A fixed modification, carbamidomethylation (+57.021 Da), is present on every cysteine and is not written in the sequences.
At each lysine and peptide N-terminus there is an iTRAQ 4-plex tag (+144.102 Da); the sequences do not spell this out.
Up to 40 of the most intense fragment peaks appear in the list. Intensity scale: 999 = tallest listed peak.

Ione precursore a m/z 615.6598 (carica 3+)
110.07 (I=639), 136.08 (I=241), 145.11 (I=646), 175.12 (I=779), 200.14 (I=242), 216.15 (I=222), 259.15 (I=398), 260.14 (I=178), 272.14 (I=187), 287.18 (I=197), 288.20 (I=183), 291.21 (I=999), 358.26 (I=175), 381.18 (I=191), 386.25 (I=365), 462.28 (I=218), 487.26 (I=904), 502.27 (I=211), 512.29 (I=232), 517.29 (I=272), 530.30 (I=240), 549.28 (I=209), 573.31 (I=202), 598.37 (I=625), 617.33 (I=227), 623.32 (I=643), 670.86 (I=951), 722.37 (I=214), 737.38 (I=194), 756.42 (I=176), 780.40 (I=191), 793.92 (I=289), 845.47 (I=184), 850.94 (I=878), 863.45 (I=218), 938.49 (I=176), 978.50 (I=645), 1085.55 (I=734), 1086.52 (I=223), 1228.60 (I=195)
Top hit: SWVVSAAHCIQGNK - 90%
PTMs: only the fixed ones; Chemical formula: C75[13C]6H129N23[15N]2O22S; Monoisotopic mass: 1843.9607 Da; Precursor error: -1.7 ppm; Protein's organism: Mus musculus; Precursor neutral mass: 1843.958 Da
Fragment annotation:
110.07  imm H
145.11  tag ion
291.21  y1
462.28  y3
517.29  b3
573.31  y4-NH3
756.42  b6-H2O
845.47  b7
863.45  y6

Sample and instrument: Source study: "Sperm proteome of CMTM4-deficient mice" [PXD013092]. Source species: Mus musculus. The sample: material: sperm; itraq mix: Cmtm4 knockout and wild type. The proteins had been digested by trypsin. Acquisition was done on Q Exactive.